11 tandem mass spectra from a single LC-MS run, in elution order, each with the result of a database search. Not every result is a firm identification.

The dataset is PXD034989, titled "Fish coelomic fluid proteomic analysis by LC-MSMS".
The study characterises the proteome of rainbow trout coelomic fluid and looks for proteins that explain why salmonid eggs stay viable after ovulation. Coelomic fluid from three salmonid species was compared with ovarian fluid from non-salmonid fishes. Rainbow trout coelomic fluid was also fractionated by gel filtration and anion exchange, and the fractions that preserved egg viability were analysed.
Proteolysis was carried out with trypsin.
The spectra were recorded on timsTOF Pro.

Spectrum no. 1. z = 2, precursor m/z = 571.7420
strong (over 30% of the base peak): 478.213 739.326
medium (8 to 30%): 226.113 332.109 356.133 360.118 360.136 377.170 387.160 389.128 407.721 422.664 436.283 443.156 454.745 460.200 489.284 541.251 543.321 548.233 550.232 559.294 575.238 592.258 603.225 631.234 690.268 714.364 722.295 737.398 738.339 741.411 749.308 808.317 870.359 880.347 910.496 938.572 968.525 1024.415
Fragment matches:
- int(TDD), 332.109
- y3-NH3, 360.136
- y3, 377.170
- y4-H2O, 460.200
- y4, 478.213
- y5-NH3, 575.238
- y5, 592.258
- y6-NH3, 722.295
- y6, 739.326
- y7, 870.359
- y9-NH3, 1024.415
Possible sequences:
#1 TGNMFNTDDK, 99%
Formula: C46H71N13O19S; Matched intensity: 43%; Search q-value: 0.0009; Order not shown by the fragments: T1-N3, D8-K10

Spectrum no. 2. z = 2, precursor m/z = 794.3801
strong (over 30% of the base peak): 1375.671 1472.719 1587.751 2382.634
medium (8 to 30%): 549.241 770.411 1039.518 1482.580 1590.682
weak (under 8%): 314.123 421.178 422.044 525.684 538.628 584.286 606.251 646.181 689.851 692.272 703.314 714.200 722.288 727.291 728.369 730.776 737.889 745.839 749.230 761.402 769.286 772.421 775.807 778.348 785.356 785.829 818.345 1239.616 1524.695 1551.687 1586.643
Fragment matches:
- b4, 421.178
- b5, 549.241
- y11^2+, 584.286
- b12-H2O^2+, 606.251
- b7, 703.314
- y7, 770.411
- b8, 818.345
- y10, 1039.518
- y13, 1375.671
- y14, 1472.719
- parent, 1587.751
Possible sequences:
#1 DPHAQPGDPGEQAIR, 90%
Formula: C66H102N22O24; Matched intensity: 63%; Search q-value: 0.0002; Order not shown by the fragments: H3-A4, P6-G7, P9-R15

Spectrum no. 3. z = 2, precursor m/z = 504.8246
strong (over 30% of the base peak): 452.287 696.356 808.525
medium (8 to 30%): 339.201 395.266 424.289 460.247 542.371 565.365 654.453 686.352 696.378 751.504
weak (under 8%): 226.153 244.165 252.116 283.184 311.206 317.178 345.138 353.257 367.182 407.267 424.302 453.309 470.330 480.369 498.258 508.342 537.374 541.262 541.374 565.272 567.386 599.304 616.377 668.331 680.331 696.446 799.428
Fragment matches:
- y2-H2O, 226.153
- y2, 244.165
- y4-NH3, 453.309
- y4, 470.330
- y5, 541.374
- y6, 654.453
- y7, 751.504
- y8, 808.525
Possible sequences:
#1 TVGPLAILPK, 99%
Formula: C48H85N11O12; Matched intensity: 18%; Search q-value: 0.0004; Order not shown by the fragments: T1-V2, P9-K10

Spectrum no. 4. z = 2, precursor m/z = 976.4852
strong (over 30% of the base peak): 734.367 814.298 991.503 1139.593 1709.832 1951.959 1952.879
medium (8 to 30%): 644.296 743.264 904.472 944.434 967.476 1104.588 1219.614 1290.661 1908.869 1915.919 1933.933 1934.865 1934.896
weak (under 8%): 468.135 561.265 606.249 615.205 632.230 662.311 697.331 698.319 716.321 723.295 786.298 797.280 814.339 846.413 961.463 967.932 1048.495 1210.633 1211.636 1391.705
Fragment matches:
- b5, 561.265
- b6-H2O, 644.296
- b6, 662.311
- b7-NH3, 716.321
- y7, 734.367
- y17-H2O^2+, 846.413
- y9, 904.472
- b9-NH3, 944.434
- b9, 961.463
- parent-H2O^2+, 967.476
- y10, 991.503
- b10, 1048.495
- y11, 1104.588
- y12, 1219.614
- y13, 1290.661
- y14, 1391.705
- y17, 1709.832
- parent, 1951.959
Possible sequences:
#1 EIFGNTADLSGISSNEGLK, 90%
Formula: C83H134N22O32; Matched intensity: 52%; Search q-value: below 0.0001; Order not shown by the fragments: E1-I2, F3-N5, G11-I12, S13-K19

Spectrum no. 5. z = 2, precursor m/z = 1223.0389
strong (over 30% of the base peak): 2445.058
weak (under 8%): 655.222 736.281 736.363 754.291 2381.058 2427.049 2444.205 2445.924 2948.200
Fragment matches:
- b6, 655.222
- b7-H2O, 736.281
- y6, 736.363
- b7, 754.291
- parent, 2445.058
Possible sequences:
#1 M(ox)GTAMM(ox)VPTEDGDLDLTC(cam)TNLK, 30%
#2 M(ox)GTAM(ox)MVPTEDGDLDLTC(cam)TNLK, 20%
#3 MGTAM(ox)M(ox)VPTEDGDLDLTC(cam)TNLK, 10%

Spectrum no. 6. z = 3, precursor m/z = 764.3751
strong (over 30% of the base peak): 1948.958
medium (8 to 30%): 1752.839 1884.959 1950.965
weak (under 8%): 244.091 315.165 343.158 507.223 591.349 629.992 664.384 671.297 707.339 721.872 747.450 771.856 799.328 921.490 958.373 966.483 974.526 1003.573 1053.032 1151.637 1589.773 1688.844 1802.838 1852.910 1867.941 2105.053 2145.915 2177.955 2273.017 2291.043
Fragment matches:
- b3, 244.091
- a4, 315.165
- b4, 343.158
- int(PVYM(ox)), 507.223
- y5, 591.349
- y11^2+, 721.872
- y6, 747.450
- int(PVYM(ox)YE), 799.328
- y15-NH3^2+, 966.483
- y8, 1003.573
- y17^2+, 1053.032
- y12, 1589.773
- y13-CH4SO, 1688.844
- y13, 1752.839
- y15-CH4SO, 1884.959
- y15, 1948.958
- y17, 2105.053
Possible sequences:
#1 DAGVPVYM(ox)YEFQQRPSIFK, 99%
Formula: C106H155N25O30S; Matched intensity: 79%; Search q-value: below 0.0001; Order not shown by the fragments: D1-A2, P5-V6, Y9-F11, P15-K19

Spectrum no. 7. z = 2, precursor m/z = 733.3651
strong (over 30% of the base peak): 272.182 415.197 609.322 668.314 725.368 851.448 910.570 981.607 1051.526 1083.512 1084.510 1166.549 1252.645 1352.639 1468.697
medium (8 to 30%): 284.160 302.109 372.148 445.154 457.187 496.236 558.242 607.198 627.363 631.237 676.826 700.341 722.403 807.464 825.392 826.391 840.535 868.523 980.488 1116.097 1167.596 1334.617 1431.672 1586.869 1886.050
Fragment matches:
- b3, 415.197
- int(DAEE), 445.154
- y4, 496.236
- y5, 609.322
- y11-NH3^2+, 668.314
- y11^2+, 676.826
- y6, 722.403
- y7, 851.448
- y8, 980.488
- y9, 1051.526
- y10, 1166.549
- y11-H2O, 1334.617
- y11, 1352.639
Possible sequences:
#1 IWDAEELLEGYK, 99%
Formula: C68H100N14O22; Matched intensity: 44%; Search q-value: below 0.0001; Order not shown by the fragments: E9-K12

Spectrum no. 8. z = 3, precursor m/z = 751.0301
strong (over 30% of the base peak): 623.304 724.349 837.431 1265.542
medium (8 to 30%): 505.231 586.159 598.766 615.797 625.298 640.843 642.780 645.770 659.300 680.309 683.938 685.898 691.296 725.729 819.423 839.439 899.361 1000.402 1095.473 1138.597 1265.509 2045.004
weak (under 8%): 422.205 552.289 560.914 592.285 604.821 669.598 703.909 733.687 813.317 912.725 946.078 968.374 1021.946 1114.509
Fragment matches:
- b11-H2O^2+, 598.766
- y5, 623.304
- b6, 625.298
- y6, 724.349
- y7-H2O, 819.423
- y7, 837.431
- b9, 1000.402
- b10-H2O, 1095.473
- y10, 1138.597
- y18-H2O, 2045.004
Possible sequences:
#1 TSLEGHMDELTSLLTPYSEK, 90%
Formula: C97H155N23O36S; Matched intensity: 51%; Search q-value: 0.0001; Order not shown by the fragments: T1-H6, M7-E9, T11-L13, P16-K20

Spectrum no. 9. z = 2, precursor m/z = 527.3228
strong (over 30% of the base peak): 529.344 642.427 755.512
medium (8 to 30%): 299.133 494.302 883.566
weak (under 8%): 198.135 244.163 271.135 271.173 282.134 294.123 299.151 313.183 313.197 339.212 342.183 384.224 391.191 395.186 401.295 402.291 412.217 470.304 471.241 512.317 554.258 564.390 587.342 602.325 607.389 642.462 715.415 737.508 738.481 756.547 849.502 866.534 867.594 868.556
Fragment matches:
- a3, 271.135
- y2-NH3, 271.173
- b3, 299.133
- a4, 384.224
- b4, 412.217
- y4-NH3, 512.317
- y4, 529.344
- y5, 642.427
- y6-NH3, 738.481
- y6, 755.512
- y8-NH3, 866.534
- y8, 883.566
Possible sequences:
#1 (ac)-QAGILQLLR, 99%
Formula: C47H84N14O13; Matched intensity: 71%; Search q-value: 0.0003; Order not shown by the fragments: A2-G3, Q6-R9

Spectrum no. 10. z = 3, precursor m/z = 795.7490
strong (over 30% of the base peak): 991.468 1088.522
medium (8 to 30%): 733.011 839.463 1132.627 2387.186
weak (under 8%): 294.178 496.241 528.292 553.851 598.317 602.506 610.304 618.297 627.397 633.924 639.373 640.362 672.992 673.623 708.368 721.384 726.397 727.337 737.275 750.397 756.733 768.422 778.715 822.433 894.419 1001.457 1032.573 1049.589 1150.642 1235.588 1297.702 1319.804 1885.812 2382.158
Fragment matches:
- y9^2+, 496.241
- y11^2+, 618.297
- b6, 639.373
- b7, 768.422
- b8-NH3, 822.433
- b8, 839.463
- y8, 894.419
- y9, 991.468
- b10-NH3, 1032.573
- b10, 1049.589
- y10, 1088.522
- b11-H2O, 1132.627
- b11, 1150.642
- y11, 1235.588
- b12, 1297.702
Possible sequences:
#1 LQGLLNEAPLTFPPADIFDEGK, 90%
Formula: C110H169N25O34; Matched intensity: 66%; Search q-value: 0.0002; Order not shown by the fragments: L1-N6, P9-L10, A15-K22

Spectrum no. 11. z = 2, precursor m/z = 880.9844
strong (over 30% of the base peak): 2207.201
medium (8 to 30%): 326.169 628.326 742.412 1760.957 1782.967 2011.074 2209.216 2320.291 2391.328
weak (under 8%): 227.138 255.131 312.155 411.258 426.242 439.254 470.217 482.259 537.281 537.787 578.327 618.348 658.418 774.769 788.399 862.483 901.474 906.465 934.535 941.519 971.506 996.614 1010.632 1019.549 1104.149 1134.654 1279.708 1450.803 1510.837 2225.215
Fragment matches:
- b3, 312.155
- b5, 482.259
- y5, 578.327
- b7, 742.412
- y8, 906.465
- y9, 1019.549
- y11, 1279.708
- parent, 1760.957
Possible sequences:
#1 DPVGLFLLDNVVANFK, 90%
Formula: C83H129N19O23; Matched intensity: 16%; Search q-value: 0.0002; Order not shown by the fragments: D1-V3, G4-L5, F6-L7, D9-V11, V12-K16